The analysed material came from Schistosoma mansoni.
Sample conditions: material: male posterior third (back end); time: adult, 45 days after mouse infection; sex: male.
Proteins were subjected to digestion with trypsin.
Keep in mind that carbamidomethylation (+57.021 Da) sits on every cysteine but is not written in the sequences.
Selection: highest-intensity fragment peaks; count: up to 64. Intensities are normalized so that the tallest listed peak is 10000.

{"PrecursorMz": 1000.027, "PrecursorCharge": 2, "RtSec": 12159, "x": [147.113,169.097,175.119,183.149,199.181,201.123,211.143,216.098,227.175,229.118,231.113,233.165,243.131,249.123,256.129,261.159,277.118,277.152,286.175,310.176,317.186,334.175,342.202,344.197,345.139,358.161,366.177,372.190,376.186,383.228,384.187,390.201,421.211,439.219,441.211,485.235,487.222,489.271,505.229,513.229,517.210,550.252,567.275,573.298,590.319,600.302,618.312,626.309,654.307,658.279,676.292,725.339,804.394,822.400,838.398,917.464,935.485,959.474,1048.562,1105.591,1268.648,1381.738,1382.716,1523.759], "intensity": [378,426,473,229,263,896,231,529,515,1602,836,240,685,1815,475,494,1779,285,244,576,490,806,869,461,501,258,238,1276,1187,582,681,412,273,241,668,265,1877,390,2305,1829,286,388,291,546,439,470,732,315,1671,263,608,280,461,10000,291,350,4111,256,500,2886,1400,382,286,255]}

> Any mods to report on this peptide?
Negative.

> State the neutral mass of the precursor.
A neutral mass of 1998.039 Da follows from (m/z − 1.00728) × 2.

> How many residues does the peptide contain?
Residue count: 17.

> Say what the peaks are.
ion	m/z
y1	147.113
internal PA	169.097
internal LP-CO	183.149
internal IL-CO	199.181
internal LD-CO	201.123
internal LP	211.143
internal SQ	216.098
internal IL	227.175
internal LD	229.118
internal FL-CO	233.165
a2	249.123
internal PAS	256.129
internal FL	261.159
b2	277.118
internal LY	277.152
y2	310.176
internal LYG	334.175
internal LDI	342.202
internal SQE	345.139
b3-H2O	372.190
internal FLD	376.186
internal PASQ	384.187
b3	390.201
y3-H2O	421.211
y3	439.219
b4-H2O	487.222
internal FLDI	489.271
b4	505.229
internal PASQE	513.229
y4-NH3	550.252
y4	567.275
a5	590.319
b5-H2O	600.302
b5	618.312
y11-NH3(2+)	626.309
y5	654.307
internal PASQEY	676.292
y6	725.339
y7-H2O	804.394
y7	822.400
y8-H2O	917.464
y8	935.485
y9	1048.562
y10	1105.591
y11	1268.648
y12	1381.738

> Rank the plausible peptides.
EFLDILYGILPASQEYK
How sure: 99%
Other contenders: nothing close

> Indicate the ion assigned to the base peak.
The peak at m/z 822.400 is assigned to y7, which represents the last 7 residues (PASQEYK), charge 1+.